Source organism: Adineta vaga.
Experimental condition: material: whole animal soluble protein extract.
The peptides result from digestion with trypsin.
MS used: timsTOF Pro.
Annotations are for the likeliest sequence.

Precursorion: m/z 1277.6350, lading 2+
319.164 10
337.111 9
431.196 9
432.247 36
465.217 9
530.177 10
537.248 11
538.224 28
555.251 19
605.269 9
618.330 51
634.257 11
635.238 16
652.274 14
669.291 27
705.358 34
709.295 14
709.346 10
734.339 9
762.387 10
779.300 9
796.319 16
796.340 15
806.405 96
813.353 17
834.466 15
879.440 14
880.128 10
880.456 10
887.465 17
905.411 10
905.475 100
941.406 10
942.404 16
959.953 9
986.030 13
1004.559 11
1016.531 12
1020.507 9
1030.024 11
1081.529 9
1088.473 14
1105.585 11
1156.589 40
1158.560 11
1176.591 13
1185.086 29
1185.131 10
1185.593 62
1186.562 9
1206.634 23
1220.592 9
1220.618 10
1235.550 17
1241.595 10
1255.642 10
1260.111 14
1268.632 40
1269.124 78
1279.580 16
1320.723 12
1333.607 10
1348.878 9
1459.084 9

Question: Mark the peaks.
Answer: 905.48 [y8] | 806.41 [y7] | 1269.12 [p-NH3++] | 1185.59 [y22++ isotope] | 618.33 [y5] | 1156.59 [y21++] | 1268.63 [p-H2O++] | 432.25 [y4] | 705.36 [y6] | 1185.09 [y22++] | 538.22 [b6-NH3] | 669.29 [b7] | 1206.63 [y11] | 555.25 [b6] | 1235.55 [b12] | 887.47 [y8-H2O] | 813.35 [b9] | 796.32 [b9-NH3] | 1088.47 [b11] | 709.30 [b8-NH3] | 652.27 [b7-NH3] | 1176.59 [y22-NH3++] | 1004.56 [y9] | 1105.59 [y10] | 537.25 [b6-H2O] | 319.16 [y3] | 941.41 [b10] | 1220.62 [y23++]

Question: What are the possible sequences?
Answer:
#1 NAGPNTNGSQFFITTVVTSWLDGK | very high

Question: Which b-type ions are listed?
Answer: b6, b7, b9, b10, b11 and b12.

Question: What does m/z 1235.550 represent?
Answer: The peak at m/z 1235.550 is b12: the first 12 residues (NAGPNTNGSQFF), charge 1+.

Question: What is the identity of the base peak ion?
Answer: The peak at m/z 905.475 belongs to y8, i.e. the last 8 residues (VTSWLDGK), charge 1+.

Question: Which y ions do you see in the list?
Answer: y3, y4, y5, y6, y7, y8, y9, y10, y11, y21, y22 and y23.